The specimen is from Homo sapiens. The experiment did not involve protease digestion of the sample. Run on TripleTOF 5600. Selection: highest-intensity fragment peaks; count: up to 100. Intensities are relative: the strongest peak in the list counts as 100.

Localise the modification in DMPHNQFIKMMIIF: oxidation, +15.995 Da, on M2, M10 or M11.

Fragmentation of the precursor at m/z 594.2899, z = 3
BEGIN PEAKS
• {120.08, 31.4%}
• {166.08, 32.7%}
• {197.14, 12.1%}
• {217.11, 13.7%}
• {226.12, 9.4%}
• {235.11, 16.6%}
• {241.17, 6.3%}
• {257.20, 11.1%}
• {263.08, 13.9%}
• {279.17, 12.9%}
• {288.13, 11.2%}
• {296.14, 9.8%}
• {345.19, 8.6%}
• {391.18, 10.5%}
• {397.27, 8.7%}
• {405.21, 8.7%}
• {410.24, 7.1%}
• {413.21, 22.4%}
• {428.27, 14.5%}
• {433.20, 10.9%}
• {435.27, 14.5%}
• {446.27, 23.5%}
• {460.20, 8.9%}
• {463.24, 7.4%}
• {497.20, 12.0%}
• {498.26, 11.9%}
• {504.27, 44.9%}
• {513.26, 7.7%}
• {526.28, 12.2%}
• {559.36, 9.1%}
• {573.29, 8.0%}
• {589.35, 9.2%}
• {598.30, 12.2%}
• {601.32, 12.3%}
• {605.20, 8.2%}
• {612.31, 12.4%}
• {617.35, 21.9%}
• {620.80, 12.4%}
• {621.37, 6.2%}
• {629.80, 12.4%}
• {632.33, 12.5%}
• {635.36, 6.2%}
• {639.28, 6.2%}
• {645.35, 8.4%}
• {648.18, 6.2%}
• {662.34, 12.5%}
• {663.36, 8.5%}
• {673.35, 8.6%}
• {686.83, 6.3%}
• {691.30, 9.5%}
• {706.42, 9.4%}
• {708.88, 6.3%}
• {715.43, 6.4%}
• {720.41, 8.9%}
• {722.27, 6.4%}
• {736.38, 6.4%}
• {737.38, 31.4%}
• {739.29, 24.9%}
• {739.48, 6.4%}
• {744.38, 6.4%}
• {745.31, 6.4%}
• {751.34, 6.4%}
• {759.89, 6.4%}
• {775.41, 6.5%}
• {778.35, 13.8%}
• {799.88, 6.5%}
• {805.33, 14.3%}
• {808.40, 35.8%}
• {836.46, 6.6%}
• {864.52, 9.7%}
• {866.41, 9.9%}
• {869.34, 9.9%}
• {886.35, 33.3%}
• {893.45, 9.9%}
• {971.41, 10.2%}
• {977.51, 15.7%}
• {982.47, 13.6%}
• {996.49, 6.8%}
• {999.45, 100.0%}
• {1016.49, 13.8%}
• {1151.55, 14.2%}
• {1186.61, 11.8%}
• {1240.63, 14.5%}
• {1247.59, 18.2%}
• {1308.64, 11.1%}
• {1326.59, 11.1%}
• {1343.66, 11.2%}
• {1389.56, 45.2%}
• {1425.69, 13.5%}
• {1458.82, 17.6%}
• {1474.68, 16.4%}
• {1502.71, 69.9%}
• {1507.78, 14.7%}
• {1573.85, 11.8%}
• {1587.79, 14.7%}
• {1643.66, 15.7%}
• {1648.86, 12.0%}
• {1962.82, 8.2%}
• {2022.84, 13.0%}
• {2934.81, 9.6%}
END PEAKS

What is seen for b6 at 739.29, b7 at 886.35 and b8 at 999.45 fits M2 and does not fit M10. Looking at b6 at 739.29, b7 at 886.35 and b8 at 999.45, the match is with M2, not with M11. The modification is on M2: DM(ox)PHNQFIKMMIIF.

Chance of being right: 0.99
Fragment matches: 120.08 [immonium F], 166.08 [y1], 263.08 [b2], 279.17 [y2], 497.20 [b4], 504.27 [internal IKMM], 620.80 [b10-H2O 2+], 629.80 [b10 2+], 686.83 [b11-NH3 2+], 722.27 [b6-NH3], 737.38 [internal PHNQFI], 739.29 [b6], 759.89 [y12 2+], 799.88 [b13-NH3 2+], 808.40 [b13 2+], 869.34 [b7-NH3], 886.35 [b7], 999.45 [b8], 1502.71 [b12], 1648.86 [y13-NH3]